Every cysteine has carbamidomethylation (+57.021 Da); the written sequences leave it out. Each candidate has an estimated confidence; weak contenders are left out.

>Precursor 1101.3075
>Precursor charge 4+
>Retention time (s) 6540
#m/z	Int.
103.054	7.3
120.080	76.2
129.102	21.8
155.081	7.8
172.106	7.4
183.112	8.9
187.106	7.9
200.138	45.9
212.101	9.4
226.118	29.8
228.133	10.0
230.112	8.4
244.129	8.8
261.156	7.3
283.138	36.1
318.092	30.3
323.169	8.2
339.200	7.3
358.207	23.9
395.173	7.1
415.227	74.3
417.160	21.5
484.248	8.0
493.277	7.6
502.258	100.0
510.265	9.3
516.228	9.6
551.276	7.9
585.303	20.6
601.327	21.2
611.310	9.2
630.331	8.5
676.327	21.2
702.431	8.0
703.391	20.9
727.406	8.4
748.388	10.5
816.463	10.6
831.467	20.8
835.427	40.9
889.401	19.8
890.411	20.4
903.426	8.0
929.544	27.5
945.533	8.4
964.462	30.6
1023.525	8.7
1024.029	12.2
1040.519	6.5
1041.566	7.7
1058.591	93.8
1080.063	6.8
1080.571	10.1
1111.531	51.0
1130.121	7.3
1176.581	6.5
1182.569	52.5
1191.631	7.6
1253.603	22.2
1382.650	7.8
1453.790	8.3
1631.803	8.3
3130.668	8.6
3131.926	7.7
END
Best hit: NLPQIHILEPGQLNTYDVLVSDDVVFTQAAFESFVSGPNK (prob. 90%)
Modifications: none
Monoisotopic mass: 4401.2169 Da
Precursor mass error: -3.6 ppm
Share of listed intensity explained: 79%
Bonds covered: 19 of 39
Protein's organism: Streptomyces coelicolor
Precursor neutral mass: 4401.201 Da
Residues whose order the peaks leave open: N1-L2, P3-H6, P10-L13, N14-V18, V20-Q28, N39-K40
Explained peaks: 261.16 y2 | 358.21 y3 | 415.23 y4 | 502.26 y5 | 601.33 y6 | 748.39 y7 | 835.43 y8 | 964.46 y9 | 1111.53 y10 | 1182.57 y11 | 1253.60 y12 | 228.13 b2 | 703.39 b6 | 816.46 b7 | 929.54 b8 | 1058.59 b9 | 1453.79 b13 | 727.41 b13++ | 1023.53 b18++ | 1080.06 b19++ | 129.10 y1-H2O | 244.13 y2-NH3 | 484.25 y5-H2O | 1041.57 b9-NH3 | 200.14 a2 | 155.08 internal PG | 187.11 internal VS | 212.10 internal PN | 226.12 internal PQ | 230.11 internal TQ | 283.14 internal PGQ | 318.09 internal SDD | 339.20 internal LPQ | 417.16 internal VSDD | 510.27 internal PGQLN | 611.31 internal PGQLNT | 120.08 F immonium | 1024.03 b18++ M+1 | 1080.57 b19++ M+1

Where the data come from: The analysed material came from Streptomyces coelicolor A3(2). Sample details: strain: A3(2); material: 70S ribosome fraction; genotype: wblC deletion mutant; treatment: tetracycline; dose: 0.25 µg/ml; time: 2 h. Proteolysis: trypsin. Acquired on Q Exactive with HCD.